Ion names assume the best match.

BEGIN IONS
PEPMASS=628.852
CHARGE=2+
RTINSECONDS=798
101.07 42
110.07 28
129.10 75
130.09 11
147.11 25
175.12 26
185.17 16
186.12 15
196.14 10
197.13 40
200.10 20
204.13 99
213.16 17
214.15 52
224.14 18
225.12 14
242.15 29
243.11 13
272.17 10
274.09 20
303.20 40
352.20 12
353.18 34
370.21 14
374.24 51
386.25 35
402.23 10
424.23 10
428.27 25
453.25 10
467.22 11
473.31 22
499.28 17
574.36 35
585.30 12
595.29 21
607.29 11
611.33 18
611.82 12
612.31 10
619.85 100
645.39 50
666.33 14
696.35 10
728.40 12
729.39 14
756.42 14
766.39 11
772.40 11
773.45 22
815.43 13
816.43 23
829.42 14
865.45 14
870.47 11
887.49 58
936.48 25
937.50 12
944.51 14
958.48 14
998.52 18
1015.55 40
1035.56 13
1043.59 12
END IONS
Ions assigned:
m/z 147.11: y1
m/z 204.13: y2
m/z 303.20: y3
m/z 374.24: y4
m/z 473.31: y5
m/z 574.36: y6
m/z 645.39: y7
m/z 773.45: y8
m/z 887.49: y9
m/z 1015.55: y10
m/z 242.15: b2
m/z 370.21: b3
m/z 612.31: b5
m/z 129.10: y1-H2O
m/z 130.09: y1-NH3
m/z 186.12: y2-H2O
m/z 756.42: y8-NH3
m/z 870.47: y9-NH3
m/z 998.52: y10-NH3
m/z 499.28: y10-H2O++
m/z 224.14: b2-H2O
m/z 225.12: b2-NH3
m/z 352.20: b3-H2O
m/z 353.18: b3-NH3
m/z 467.22: b4-NH3
m/z 595.29: b5-NH3
m/z 666.33: b6-NH3
m/z 766.39: b7-H2O
m/z 865.45: b8-H2O
m/z 936.48: b9-H2O
m/z 1035.56: b10-H2O
m/z 101.07: a1
m/z 214.15: a2
m/z 619.85: precursor-H2O++
m/z 200.10: internal QA
m/z 243.11: internal QN
Rank 1: QLQNQATVAVGK
Reliability: 0.99
Lower-ranked matches: none found
Modified residues: none; Chemical formula: C53H93N17O18; Theoretical neutral mass: 1255.6884 Da; Matched intensity: 70%; Bonds covered: 10 of 11; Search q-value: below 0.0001; Source protein: Type III restriction protein res subunit (Amuc_1677, B2UM51); Location: 768-779; Organism: Akkermansia muciniphila; Measured neutral mass: 1255.689 Da

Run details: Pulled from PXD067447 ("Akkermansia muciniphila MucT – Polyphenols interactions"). Derived from Akkermansia muciniphila ATCC BAA-835. The sample: strain: MucT (ATCC BAA-835); material: cells; medium: basal medium; treatment: vehicle control; time: 12 h. The protease used was trypsin. Which instrument and fragmentation? Orbitrap Exploris 480 and HCD.